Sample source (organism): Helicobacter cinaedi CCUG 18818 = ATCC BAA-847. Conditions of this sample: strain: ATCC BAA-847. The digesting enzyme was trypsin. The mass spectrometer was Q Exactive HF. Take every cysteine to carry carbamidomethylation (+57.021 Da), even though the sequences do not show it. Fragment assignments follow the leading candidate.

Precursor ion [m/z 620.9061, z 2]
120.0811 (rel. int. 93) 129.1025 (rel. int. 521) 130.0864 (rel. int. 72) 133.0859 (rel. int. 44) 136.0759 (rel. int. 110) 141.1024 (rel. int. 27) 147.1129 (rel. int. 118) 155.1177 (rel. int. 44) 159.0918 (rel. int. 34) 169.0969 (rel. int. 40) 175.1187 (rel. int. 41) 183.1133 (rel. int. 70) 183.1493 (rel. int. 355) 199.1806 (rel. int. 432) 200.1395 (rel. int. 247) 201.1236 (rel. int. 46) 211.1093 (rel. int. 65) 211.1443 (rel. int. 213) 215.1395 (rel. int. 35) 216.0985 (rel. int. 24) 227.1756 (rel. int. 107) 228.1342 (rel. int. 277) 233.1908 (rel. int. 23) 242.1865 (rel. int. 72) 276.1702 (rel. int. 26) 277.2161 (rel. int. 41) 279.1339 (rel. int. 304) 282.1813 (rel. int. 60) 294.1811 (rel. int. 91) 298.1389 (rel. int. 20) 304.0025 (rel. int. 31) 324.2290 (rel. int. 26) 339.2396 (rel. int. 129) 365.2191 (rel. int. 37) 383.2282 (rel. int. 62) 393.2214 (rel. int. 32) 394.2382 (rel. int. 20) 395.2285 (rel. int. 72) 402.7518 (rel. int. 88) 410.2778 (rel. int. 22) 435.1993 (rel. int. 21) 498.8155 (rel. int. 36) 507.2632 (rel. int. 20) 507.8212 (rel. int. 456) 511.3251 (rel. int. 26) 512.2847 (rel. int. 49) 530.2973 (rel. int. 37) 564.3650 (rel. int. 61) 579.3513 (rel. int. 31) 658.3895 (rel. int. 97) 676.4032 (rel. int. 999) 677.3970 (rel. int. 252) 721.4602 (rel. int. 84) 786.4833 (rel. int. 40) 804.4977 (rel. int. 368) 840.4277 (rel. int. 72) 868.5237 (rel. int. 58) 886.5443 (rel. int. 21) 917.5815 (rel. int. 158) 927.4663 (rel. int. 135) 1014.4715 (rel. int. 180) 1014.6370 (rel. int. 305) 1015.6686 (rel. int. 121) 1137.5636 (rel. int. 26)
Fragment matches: 147.1129 = y1 +K | 294.1811 = y2 +F | 395.2285 = y3 +T | 579.3513 = y5 +AL | 676.4032 = y6 +P | 804.4977 = y7 +K | 402.7518 = y7^2 | 917.5815 = y8 +L | 1014.6370 = y9 +P | 507.8212 = y9^2 | 564.3650 = y10^2 +L | 227.1756 = b2 +IL | 324.2290 = b3 +P | 129.1025 = y1-18 | 130.0864 = y1-17 | 276.1702 = y2-18 | 658.3895 = y6-18 | 786.4833 = y7-18 | 394.2382 = y7-17^2 | 498.8155 = y9-18^2 | 199.1806 = a2 | 141.1024 = int. PA-28 | 169.0969 = int. PA | 183.1493 = int. LP-28 | 211.1443 = int. LP | 215.1395 = int. LT | 242.1865 = int. LK | 282.1813 = int. PAL | 339.2396 = int. PLK | 383.2282 = int. PALT | 410.2778 = int. LKPA | 530.2973 = int. PALTF | 120.0811 = immonium F
Call: ILPLKPALTFK
Chance of being right: 99%
Modifications: none; Calculated mass: 1239.7955 Da; Precursor error: +1.7 ppm; Bonds covered: 9 of 10; Taxon: Helicobacter cinaedi; Observed mass: 1239.798 Da